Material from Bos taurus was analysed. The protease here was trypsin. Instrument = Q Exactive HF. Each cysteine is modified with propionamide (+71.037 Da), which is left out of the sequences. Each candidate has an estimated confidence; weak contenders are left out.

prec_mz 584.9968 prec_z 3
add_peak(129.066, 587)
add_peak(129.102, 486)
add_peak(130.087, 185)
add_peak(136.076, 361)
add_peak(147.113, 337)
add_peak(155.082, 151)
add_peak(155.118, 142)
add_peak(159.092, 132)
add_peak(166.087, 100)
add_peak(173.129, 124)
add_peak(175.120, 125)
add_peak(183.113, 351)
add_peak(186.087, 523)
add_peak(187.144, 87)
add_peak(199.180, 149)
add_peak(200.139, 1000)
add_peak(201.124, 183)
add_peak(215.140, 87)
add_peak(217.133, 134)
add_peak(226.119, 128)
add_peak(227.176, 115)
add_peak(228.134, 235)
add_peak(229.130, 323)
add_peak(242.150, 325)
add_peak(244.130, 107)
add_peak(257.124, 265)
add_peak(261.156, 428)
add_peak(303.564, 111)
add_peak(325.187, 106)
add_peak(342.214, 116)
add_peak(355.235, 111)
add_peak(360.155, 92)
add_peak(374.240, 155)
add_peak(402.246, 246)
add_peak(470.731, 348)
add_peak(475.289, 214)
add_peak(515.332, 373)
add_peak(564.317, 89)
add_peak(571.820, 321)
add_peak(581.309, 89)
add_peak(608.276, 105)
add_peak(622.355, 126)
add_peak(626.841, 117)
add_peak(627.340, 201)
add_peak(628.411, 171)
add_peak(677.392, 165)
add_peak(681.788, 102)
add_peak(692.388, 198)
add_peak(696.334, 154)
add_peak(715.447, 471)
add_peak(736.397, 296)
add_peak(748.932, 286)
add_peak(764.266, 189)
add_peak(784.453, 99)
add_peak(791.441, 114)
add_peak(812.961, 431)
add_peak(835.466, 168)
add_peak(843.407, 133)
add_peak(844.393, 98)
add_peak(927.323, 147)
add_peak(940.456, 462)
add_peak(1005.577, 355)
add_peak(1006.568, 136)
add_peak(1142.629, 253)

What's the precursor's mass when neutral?
1751.969 Da, the result of (m/z minus 1.00728) times 3.

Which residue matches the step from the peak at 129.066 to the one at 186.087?
The spacing comes out at 57.021. That corresponds to glycine (G), residue mass 57.021.

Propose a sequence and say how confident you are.
  GAGALLQHGLVNFTLNK, probability 99%

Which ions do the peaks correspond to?
129.066 b_2, 186.087 b_3, 129.102 y_1-H2O, 812.961 y_15^2, 261.156 y_2, 1005.577 y_9, 147.113 y_1, 242.150 int. GAL, 229.130 a_4, 571.820 y_10^2, 736.397 y_6, 748.932 y_13^2, 257.124 b_4, 1142.629 y_10, 475.289 y_4, 627.340 y_11-NH3^2, 692.388 y_12^2, 130.087 y_1-NH3, 835.466 y_7, 374.240 y_3, 622.355 y_5, 626.841 y_11-H2O^2, 355.235 int. LLQ, 244.130 y_2-NH3, 784.453 y_14^2
Probable second peptide in the scan: NLPFDFTWK [z=2] - 228.134 b_2, 325.187 b_3, 581.309 y_4, 696.334 y_5, 843.407 y_6, 940.456 y_7